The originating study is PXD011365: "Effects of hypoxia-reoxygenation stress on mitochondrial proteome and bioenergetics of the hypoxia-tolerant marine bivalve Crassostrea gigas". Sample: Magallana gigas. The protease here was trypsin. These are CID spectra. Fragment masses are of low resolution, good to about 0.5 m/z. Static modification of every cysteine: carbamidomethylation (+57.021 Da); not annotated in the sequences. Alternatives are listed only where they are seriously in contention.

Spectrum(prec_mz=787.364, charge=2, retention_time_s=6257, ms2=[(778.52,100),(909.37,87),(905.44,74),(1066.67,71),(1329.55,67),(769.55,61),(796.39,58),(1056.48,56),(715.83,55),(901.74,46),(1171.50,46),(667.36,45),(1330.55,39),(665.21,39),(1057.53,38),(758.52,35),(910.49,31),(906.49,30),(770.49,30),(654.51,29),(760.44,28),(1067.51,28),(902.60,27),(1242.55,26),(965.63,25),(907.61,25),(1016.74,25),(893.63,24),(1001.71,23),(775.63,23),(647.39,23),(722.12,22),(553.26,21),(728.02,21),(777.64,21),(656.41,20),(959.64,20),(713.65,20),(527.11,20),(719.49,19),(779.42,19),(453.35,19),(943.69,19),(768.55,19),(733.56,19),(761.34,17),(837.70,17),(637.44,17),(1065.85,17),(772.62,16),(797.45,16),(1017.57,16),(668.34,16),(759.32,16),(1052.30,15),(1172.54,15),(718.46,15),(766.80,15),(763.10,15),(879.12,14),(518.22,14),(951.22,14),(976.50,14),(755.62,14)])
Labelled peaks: [(518.22, "b5+"), (553.26, "y4+"), (665.21, "b6+ or y11++"), (667.36, "y5+"), (668.34, "y5+ isotope"), (722.12, "y12++"), (760.44, "b7-H2O+"), (761.34, "b7-H2O+ isotope"), (778.52, "precursor-H2O++"), (796.39, "y6+"), (797.45, "y6+ isotope"), (909.37, "y7+"), (910.49, "y7+ isotope"), (1056.48, "y8+"), (1057.53, "y8+ isotope"), (1171.50, "y9+"), (1172.54, "y9+ isotope"), (1242.55, "y10+"), (1329.55, "y11+"), (1330.55, "y11+ isotope")]
Ranked matches: {"MLSADFLENNYEK": "very high"}
PTMs: none; Monoisotopic mass: 1572.7130 Da; Explained intensity: 41%; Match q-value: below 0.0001; Residues whose order the peaks leave open: N10-K13